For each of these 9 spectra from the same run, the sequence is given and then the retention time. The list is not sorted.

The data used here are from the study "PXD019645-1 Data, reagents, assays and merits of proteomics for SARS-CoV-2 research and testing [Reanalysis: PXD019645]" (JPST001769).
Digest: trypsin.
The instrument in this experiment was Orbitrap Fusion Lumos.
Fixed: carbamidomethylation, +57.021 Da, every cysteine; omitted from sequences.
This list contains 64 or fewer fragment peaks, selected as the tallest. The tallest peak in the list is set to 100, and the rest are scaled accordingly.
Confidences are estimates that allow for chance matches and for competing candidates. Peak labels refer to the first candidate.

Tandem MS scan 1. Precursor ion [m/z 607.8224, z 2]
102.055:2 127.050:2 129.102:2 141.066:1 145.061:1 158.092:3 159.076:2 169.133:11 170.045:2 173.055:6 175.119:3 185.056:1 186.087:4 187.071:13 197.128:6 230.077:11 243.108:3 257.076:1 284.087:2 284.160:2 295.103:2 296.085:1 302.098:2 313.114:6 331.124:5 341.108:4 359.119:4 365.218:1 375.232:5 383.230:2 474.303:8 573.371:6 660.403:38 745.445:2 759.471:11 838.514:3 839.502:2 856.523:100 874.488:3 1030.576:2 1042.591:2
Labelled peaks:
- y1 +R, 175.119
- y3 +TV, 375.232
- y4 +V, 474.303
- y5 +V, 573.371
- y6 +S, 660.403
- y7 +V, 759.471
- y8 +P, 856.523
- y10 +GE, 1042.591
- b2 +GD, 173.055
- b3 +G, 230.077
- b4 +E, 359.119
- y1-NH3, 158.092
- y8-H2O, 838.514
- y8-NH3, 839.502
- b4-H2O, 341.108
- a2, 145.061
- a4, 331.124
- GE-CO internal, 159.076
- PV-CO internal, 169.133
- GE internal, 187.071
- PV internal, 197.128
- DGE-H2O internal, 284.087
- PVS internal, 284.160
- DGE internal, 302.098
- PVSV internal, 383.230
- immonium E, 102.055
Sequence: GDGEPVSVVTVR
Certainty: almost certain, 99%
Alternatives: none found
RT: 8.3 min

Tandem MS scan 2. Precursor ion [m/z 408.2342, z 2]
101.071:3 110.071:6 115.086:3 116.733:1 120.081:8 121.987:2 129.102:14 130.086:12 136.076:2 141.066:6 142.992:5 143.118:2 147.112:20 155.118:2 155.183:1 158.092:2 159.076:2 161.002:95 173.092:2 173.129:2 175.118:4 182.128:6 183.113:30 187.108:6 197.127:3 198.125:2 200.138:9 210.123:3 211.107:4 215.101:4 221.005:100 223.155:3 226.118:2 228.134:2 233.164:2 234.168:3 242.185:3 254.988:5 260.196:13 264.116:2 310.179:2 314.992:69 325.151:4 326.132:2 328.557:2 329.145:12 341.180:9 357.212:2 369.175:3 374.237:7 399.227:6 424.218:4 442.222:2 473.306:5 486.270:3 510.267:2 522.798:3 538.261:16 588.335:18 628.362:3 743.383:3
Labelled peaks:
- y1 +K, 147.112
- y2 +I, 260.196
- y3 +N, 374.237
- y4 +V, 473.306
- y5 +D, 588.335
- b2 +QV, 228.134
- y1-H2O, 129.102
- y1-NH3, 130.086
- y2-H2O, 242.185
- y3-NH3, 357.212
- b2-H2O, 210.123
- b2-NH3, 211.107
- b3-H2O, 325.151
- b3-NH3, 326.132
- b4-H2O, 424.218
- b5-H2O, 538.261
- a1, 101.071
- a2, 200.138
- precursor-H2O++, 399.227
- DVN internal, 329.145
Sequence: QVDVNIK
Certainty: almost certain, 99%
Alternatives: none found
RT: 5.7 min

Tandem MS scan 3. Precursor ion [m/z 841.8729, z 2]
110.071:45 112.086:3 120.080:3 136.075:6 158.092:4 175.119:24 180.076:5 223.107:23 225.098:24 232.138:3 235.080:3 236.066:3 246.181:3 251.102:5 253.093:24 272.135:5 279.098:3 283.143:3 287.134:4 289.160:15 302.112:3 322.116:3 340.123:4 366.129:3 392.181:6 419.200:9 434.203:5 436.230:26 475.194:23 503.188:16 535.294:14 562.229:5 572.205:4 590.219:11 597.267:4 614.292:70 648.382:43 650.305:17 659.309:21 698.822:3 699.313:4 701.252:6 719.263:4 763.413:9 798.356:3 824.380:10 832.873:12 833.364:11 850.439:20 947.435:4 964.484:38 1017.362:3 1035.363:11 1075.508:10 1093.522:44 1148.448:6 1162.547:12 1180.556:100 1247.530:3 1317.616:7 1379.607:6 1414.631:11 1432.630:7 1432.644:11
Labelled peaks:
- y1 +R, 175.119
- y2 +G, 232.138
- y3 +G, 289.160
- y4 +F, 436.230
- y5 +V, 535.294
- y6 +L, 648.382
- y7 +D, 763.413
- y8 +S, 850.439
- y9 +N, 964.484
- y10 +E, 1093.522
- y11 +S, 1180.556
- y12 +H, 1317.616
- y12++, 659.309
- y13 +D, 1432.644
- y14++ +Y, 798.356
- b2 +SY, 251.102
- b3 +D, 366.129
- b4 +H, 503.188
- b5 +S, 590.219
- b6 +E, 719.263
- b9 +NSD, 1035.363
- b10 +L, 1148.448
- y1-NH3, 158.092
- y3-NH3, 272.135
- y4-NH3, 419.200
- y10-H2O, 1075.508
- y11-H2O, 1162.547
- y12-H2O++, 650.305
- y13-H2O, 1414.631
- b5-H2O, 572.205
- b6-H2O, 701.252
- a2, 223.107
- a4, 475.194
- precursor-H2O++, 832.873
- precursor-NH3++, 833.364
- HS internal, 225.098
- DH internal, 253.093
- YD internal, 279.098
- DHS-H2O internal, 322.116
- DHS internal, 340.123
- immonium H, 110.071
- immonium R-NH3, 112.086
- immonium F, 120.080
- immonium Y, 136.075
Sequence: SYDHSENSDLVFGGR
Certainty: almost certain, 99%
Alternatives: none found
RT: 7.6 min

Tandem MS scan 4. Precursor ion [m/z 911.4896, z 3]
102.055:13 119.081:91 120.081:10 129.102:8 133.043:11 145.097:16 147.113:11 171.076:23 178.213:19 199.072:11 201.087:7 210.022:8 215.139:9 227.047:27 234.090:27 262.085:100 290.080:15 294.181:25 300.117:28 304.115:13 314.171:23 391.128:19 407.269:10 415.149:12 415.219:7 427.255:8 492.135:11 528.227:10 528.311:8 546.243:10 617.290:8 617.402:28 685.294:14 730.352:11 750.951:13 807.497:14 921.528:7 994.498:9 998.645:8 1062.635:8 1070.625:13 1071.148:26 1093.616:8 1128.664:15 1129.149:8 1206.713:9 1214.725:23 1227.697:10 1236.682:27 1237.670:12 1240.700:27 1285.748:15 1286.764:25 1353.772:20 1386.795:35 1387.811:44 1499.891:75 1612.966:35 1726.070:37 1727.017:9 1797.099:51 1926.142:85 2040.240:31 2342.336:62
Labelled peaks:
- y1 +K, 147.113
- y2 +F, 294.181
- y3 +L, 407.269
- y5 +PL, 617.402
- y8 +RPK, 998.645
- y10 +SE, 1214.725
- y11 +A, 1285.748
- y12 +T, 1386.795
- y13 +L, 1499.891
- y14 +L, 1612.966
- y15 +L, 1726.070
- y16 +A, 1797.099
- y17 +E, 1926.142
- y19++ +TL, 1070.625
- y21 +SD, 2342.336
- b2 +TC, 262.085
- b3 +E, 391.128
- b18++, 994.498
- y1-H2O, 129.102
- y22-NH3++, 1227.697
- a2, 234.090
- EA internal, 201.087
- TL internal, 215.139
- CE internal, 290.080
- SDT internal, 304.115
- LEA internal, 314.171
- TLEA internal, 415.219
- LEAL internal, 427.255
- CESD internal, 492.135
- immonium E, 102.055
- immonium F, 120.081
- immonium C(cam), 133.043
- y12 isotope, 1387.811
Sequence: TCESDTLEALLLTASERPKPLLFK
Certainty: almost certain, 99%
Alternatives: none found
RT: 15.1 min

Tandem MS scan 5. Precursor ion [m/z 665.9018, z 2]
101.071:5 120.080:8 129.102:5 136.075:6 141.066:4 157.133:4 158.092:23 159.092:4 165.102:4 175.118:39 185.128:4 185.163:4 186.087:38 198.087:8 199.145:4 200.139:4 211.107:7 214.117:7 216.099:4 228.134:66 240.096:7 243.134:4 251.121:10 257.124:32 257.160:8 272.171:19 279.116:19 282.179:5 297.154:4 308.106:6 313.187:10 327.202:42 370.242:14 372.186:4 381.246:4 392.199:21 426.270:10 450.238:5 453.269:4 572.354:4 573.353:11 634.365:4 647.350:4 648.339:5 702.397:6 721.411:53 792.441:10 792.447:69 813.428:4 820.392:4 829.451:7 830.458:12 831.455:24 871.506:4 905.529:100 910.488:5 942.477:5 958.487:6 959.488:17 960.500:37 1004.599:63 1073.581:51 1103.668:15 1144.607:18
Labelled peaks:
- y1 +R, 175.118
- y2 +P, 272.171
- y7, 721.411
- y8 +A, 792.447
- y9 +L, 905.529
- y9++, 453.269
- y10 +V, 1004.599
- y11 +V, 1103.668
- b2 +IN, 228.134
- b3 +V, 327.202
- b4 +V, 426.270
- y1-NH3, 158.092
- b2-NH3, 211.107
- a2, 200.139
- LA-CO internal, 157.133
- LA internal, 185.128
- AGG internal, 186.087
- VV internal, 199.145
- NV internal, 214.117
- NVV internal, 313.187
Sequence: INVVLAGGHVVPR
Certainty: almost certain, 99%
Alternatives: none found
RT: 8.5 min

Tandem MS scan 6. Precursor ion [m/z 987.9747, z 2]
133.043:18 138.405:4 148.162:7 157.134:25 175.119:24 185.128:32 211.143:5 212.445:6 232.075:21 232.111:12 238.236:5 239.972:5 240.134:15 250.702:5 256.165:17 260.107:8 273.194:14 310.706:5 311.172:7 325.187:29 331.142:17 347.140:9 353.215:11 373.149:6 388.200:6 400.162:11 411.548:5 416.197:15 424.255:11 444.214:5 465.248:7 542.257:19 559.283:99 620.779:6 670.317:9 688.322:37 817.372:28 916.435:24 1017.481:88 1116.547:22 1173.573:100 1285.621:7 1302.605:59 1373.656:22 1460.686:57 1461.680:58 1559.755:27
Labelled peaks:
- y1 +R, 175.119
- y5, 559.283
- y6 +E, 688.322
- y7 +E, 817.372
- y8 +V, 916.435
- y9 +T, 1017.481
- y10 +V, 1116.547
- y11 +G, 1173.573
- y12 +E, 1302.605
- y13 +A, 1373.656
- y14 +S, 1460.686
- y15 +V, 1559.755
- b2 +AL, 185.128
- b3 +A, 256.165
- b4 +C, 416.197
- y4-H2O, 444.214
- y5-NH3, 542.257
- y6-H2O, 670.317
- a2, 157.134
- a4, 388.200
- AC internal, 232.075
- CV-CO internal, 232.111
- CV internal, 260.107
- ACV internal, 331.142
- CVS internal, 347.140
- immonium C(cam), 133.043
- y14 isotope, 1461.680
Sequence: ALACVSAEGVTVEEPASER
Certainty: almost certain, 99%
Alternatives: none found
RT: 9.9 min

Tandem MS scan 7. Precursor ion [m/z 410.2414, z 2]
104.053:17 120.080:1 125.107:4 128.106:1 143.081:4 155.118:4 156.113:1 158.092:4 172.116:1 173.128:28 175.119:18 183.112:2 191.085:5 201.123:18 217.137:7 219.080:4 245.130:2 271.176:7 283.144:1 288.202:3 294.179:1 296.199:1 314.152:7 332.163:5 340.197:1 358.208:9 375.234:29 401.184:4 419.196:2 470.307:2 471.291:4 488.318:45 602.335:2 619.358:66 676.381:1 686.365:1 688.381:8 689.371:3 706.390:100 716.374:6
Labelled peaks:
- y1 +R, 175.119
- y2 +I, 288.202
- y3 +S, 375.234
- y4 +L, 488.318
- y5 +M, 619.358
- y6 +S, 706.390
- b2 +LS, 201.123
- b3 +M, 332.163
- y1-NH3, 158.092
- y2-NH3, 271.176
- y3-NH3, 358.208
- y4-H2O, 470.307
- y4-NH3, 471.291
- y5-NH3, 602.335
- y6-H2O, 688.381
- b2-H2O, 183.112
- b3-H2O, 314.152
- a2, 173.128
- SM-CO internal, 191.085
- ML-CO internal, 217.137
- SM internal, 219.080
- ML internal, 245.130
- SMLS internal, 419.196
- immonium M, 104.053
Sequence: LSMLSIR
Certainty: almost certain, 99%
Alternatives: none found
RT: 9.8 min

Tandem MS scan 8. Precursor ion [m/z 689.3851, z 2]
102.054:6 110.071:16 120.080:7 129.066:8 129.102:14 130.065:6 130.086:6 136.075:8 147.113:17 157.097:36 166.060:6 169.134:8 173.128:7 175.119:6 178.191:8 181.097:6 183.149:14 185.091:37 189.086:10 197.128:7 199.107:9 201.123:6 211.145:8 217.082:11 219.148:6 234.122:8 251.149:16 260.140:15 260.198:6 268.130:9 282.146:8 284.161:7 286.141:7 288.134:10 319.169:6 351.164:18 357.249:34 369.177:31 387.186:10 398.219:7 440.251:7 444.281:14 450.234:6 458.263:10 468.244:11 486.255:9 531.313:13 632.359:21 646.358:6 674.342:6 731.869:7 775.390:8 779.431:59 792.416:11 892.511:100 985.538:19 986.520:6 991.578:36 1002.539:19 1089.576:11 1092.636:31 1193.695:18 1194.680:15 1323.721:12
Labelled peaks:
- y1 +K, 147.113
- y2 +I, 260.198
- y3 +P, 357.249
- y4 +S, 444.281
- y5 +S, 531.313
- y6 +T, 632.359
- y7 +F, 779.431
- y8 +L, 892.511
- y9 +V, 991.578
- y10 +T, 1092.636
- y11 +T, 1193.695
- b2 +SP, 185.091
- b3 +T, 286.141
- b4 +T, 387.186
- b5 +V, 486.255
- y1-H2O, 129.102
- y1-NH3, 130.086
- b3-H2O, 268.130
- b4-H2O, 369.177
- b5-H2O, 468.244
- a2, 157.097
- a5, 458.263
- TV-CO internal, 173.128
- PT-H2O internal, 181.097
- PI-CO internal, 183.149
- TS internal, 189.086
- PT internal, 199.107
- TV internal, 201.123
- PI internal, 211.145
- immonium F, 120.080
Sequence: SPTTVLFTSSPIK
Certainty: almost certain, 99%
Alternatives: none found
RT: 11.6 min

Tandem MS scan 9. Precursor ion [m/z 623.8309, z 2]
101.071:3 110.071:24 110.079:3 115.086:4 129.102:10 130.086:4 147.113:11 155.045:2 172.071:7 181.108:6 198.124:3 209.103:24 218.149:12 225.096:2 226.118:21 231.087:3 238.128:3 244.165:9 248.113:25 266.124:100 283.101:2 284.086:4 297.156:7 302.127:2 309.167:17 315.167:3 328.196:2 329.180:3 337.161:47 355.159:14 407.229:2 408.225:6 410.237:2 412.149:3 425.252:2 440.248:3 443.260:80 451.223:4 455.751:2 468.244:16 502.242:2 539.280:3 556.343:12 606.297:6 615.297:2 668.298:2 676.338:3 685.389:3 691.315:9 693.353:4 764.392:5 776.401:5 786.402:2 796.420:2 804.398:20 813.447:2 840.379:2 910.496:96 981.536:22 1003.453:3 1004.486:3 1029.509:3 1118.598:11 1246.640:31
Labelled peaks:
- y1 +K, 147.113
- y2 +A, 218.149
- y4 +PQ, 443.260
- y5 +L, 556.343
- y6 +E, 685.389
- y7 +Q, 813.447
- y7++, 407.229
- y8 +P, 910.496
- y8++, 455.751
- y9 +A, 981.536
- y10 +H, 1118.598
- b3 +GAH, 266.124
- b4 +A, 337.161
- b7 +PQE, 691.315
- b8 +L, 804.398
- b10 +PQ, 1029.509
- y1-H2O, 129.102
- y1-NH3, 130.086
- y3-H2O, 328.196
- y3-NH3, 329.180
- y4-H2O, 425.252
- y7-NH3, 796.420
- b3-H2O, 248.113
- a2, 101.071
- a3, 238.128
- a4, 309.167
- a8, 776.401
- AH-CO internal, 181.108
- PQ-CO internal, 198.124
- AH internal, 209.103
- PQ internal, 226.118
- APQ internal, 297.156
- PQE internal, 355.159
- LPQA internal, 410.237
- PQEL internal, 468.244
- PQELPQ internal, 693.353
- immonium H, 110.071
Sequence: GAHAPQELPQAK
Certainty: almost certain, 99%
Alternatives: none found
RT: 4.1 min